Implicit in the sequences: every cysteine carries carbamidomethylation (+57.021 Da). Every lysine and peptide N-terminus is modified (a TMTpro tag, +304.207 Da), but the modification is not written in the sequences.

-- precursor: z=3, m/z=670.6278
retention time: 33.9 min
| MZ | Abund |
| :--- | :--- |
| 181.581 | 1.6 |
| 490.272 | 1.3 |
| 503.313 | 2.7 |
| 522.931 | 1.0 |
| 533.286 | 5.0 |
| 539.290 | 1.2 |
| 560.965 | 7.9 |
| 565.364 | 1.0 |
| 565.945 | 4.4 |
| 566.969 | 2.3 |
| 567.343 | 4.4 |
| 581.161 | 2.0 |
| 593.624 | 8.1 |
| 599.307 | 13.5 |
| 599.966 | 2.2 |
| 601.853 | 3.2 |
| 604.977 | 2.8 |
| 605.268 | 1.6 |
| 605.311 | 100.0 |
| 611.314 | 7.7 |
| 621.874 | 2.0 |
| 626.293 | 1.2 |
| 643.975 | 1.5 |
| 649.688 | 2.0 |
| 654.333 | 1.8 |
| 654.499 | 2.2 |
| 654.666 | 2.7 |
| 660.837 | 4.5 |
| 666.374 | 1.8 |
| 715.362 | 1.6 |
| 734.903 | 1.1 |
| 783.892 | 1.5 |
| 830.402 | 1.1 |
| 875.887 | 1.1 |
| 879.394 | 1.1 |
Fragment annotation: 503.313: b3^2+, 567.343: b4^2+, 581.161: y4, 601.853: b5-H3PO4^2+, 666.374: b6-H3PO4^2+, 715.362: b6^2+, 734.903: b7-H3PO4^2+, 783.892: b7^2+
Shortlist: {"MHKQS(+79.97)EHET(+79.97)D": "strong, 90%"}
Calculated mass: 2008.8612 Da
Mass error: +0.2 ppm
Share of listed intensity explained: 9%
Cleavages seen: 4 of 9
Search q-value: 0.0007
Species: Plasmodium falciparum
Order not fixed by the main ion series: M1-K3, S5-E6, E8-D10

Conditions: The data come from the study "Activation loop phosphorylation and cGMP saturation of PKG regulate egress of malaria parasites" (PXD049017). Sample source (organism): Plasmodium falciparum 3D7. The sample: strain: 3D7; material: schizonts; treatment: compound 2 for 2 h then washout for 15 min; extract: phosphopeptides (SMOAC TiO2 and Fe-NTA), high pH reversed-phase fraction; tmt mix: PKG-GFP control, pkg T695A and pkg T695E lines (rapamycin treated), 3 biological x 2 technical replicates; fraction: 4. The proteins had been digested by trypsin. The measurements used Orbitrap Eclipse as the mass spectrometer and CID for fragmentation.